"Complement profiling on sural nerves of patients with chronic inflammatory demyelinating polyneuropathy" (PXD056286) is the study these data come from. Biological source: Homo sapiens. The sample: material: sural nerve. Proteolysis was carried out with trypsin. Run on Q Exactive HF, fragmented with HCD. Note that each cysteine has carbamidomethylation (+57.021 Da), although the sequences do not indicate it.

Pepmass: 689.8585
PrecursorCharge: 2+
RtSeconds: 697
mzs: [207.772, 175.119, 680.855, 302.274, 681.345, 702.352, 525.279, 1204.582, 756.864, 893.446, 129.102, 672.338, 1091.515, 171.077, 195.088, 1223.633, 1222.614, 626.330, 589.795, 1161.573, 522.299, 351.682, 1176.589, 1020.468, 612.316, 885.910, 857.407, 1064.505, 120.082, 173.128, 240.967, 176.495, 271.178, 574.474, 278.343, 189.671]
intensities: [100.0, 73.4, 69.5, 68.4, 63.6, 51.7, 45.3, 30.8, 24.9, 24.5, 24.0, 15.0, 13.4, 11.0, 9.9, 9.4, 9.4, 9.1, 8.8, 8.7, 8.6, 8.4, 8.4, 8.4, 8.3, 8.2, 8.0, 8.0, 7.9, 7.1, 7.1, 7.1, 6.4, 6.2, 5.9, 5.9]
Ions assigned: 175.119 y1 +R, 522.299 y4 +YAL, 893.446 y7 +ENQ, 525.279 y8^2 +R, 589.795 y9^2 +E, 857.407 b7, 1020.468 b8 +Y, 1091.515 b9 +A, 1204.582 b10 +L, 271.178 y2-NH3, 1161.573 y9-NH3, 173.128 a2, 1176.589 a10, 680.855 p-H2O^2, 681.345 p-NH3^2
Likeliest peptide: LSERENQYALR (0.99)
Chemical formula: C58H95N19O20; Matched intensity: 49%; Cleavages seen: 7 of 10; Species: Homo sapiens; Precursor neutral mass: 1377.702 Da